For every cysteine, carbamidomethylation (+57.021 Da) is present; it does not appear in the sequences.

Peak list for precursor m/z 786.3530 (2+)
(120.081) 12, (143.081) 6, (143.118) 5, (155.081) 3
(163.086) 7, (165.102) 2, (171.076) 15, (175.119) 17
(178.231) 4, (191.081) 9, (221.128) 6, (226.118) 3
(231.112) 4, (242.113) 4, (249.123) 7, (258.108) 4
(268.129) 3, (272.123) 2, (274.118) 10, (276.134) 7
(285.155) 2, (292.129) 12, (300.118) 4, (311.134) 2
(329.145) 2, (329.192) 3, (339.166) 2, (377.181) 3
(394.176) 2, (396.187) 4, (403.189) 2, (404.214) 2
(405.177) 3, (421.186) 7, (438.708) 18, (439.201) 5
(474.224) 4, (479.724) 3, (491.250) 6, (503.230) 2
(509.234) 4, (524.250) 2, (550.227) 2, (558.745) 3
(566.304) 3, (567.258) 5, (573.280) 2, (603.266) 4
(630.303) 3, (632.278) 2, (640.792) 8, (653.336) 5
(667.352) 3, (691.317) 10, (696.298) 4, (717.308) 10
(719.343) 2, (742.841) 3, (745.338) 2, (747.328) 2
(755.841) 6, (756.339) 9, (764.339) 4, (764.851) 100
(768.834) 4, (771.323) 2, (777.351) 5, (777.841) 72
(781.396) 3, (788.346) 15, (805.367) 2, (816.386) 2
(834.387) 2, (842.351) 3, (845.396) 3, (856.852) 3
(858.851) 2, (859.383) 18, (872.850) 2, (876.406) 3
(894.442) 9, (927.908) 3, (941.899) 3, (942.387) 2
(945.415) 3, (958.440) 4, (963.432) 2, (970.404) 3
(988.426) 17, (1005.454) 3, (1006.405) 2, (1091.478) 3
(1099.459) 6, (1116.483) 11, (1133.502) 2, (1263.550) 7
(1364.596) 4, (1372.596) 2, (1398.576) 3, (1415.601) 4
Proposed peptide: (+43.01)-FTFQEAANECRR
Conf.: 90%
Error: -2.1 ppm
Explained intensity: 56%
Backbone bonds with an ion: 8 of 11
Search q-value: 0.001
Protein: Aggrecan core protein (ACAN, P16112)
Residues: 264-275
Stretches of unproven order: A7-E9, C10-R11
Fragment assignments: y1 at 175.119, y3 at 491.250, y6 at 805.367, y6++ at 403.189, y7 at 876.406, y7++ at 438.708, y8 at 1005.454, y8++ at 503.230, y9 at 1133.502, y10++ at 640.792, y11++ at 691.317, b1 at 191.081, b2 at 292.129, b3 at 439.201, b4 at 567.258, b5 at 696.298, y3-NH3 at 474.224, y4-NH3 at 603.266, y5-NH3 at 717.308, y6-NH3 at 788.346, y7-NH3 at 859.383, y8-NH3 at 988.426, y9-NH3 at 1116.483, y9-NH3++ at 558.745, y10-NH3 at 1263.550, y10-NH3++ at 632.278, y11-NH3 at 1364.596, b2-H2O at 274.118, b3-H2O at 421.186, b4-NH3 at 550.227, a1 at 163.086, parent-H2O++ at 777.351, parent-NH3++ at 777.841, int. AA at 143.081, int. TF-CO at 221.128, int. TF-H2O at 231.112, int. TF at 249.123, int. QE at 258.108, int. EAA at 272.123, int. FQ at 276.134, int. QEA-H2O at 311.134, int. QEA at 329.145, int. TFQ at 377.181, int. FQE at 405.177, imm. F at 120.081

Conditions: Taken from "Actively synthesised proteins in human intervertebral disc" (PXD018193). The biological source of the sample is Homo sapiens. Sample conditions: material: annulus fibrosus; treatment: ex vivo explant culture with heavy arginine and lysine in hypoxia (1% oxygen); time: 7 days; medium: arginine- and lysine-free alpha-MEM with 10% dialysed FBS, Arg6 and Lys4. The digestion used trypsin. Mass spectrometer Orbitrap Fusion Lumos, fragmentation HCD.